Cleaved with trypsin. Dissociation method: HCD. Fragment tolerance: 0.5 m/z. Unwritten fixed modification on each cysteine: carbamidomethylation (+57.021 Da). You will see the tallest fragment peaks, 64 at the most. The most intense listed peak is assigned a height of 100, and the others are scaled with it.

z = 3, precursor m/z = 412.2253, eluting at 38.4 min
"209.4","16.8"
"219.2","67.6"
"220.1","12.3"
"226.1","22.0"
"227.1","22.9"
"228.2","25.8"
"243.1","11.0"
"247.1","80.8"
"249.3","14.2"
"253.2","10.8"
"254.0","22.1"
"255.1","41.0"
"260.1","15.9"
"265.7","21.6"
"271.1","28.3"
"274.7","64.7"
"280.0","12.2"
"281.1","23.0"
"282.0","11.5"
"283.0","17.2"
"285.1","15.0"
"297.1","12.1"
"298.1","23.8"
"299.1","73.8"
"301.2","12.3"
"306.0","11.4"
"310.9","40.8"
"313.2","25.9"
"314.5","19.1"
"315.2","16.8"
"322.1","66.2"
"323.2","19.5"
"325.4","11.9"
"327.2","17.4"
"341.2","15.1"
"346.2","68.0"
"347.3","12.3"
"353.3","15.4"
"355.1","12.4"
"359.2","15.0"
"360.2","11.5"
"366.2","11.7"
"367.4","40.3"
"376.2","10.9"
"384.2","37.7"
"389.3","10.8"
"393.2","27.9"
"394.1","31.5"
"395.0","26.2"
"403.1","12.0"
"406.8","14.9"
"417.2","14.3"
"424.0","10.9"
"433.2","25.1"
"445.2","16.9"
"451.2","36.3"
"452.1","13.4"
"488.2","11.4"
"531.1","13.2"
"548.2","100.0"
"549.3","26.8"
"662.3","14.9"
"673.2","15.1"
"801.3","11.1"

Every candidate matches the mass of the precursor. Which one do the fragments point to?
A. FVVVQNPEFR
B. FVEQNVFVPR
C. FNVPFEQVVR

Option A: FVVVQNPEFR. Series b and y, matched ions: 9 for A, 4 for B and 2 for C.

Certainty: near certain, 99%
Matched peaks:
y(4)	548.2
b(2)	247.1
b(3)	346.2
a(2)	219.2
y(2)	322.1
y(4) 2+	274.7
y(3)	451.2
y(4) isotope	549.3
b(4) or y(7) 2+	445.2
y(5)	662.3
y(3) isotope	452.1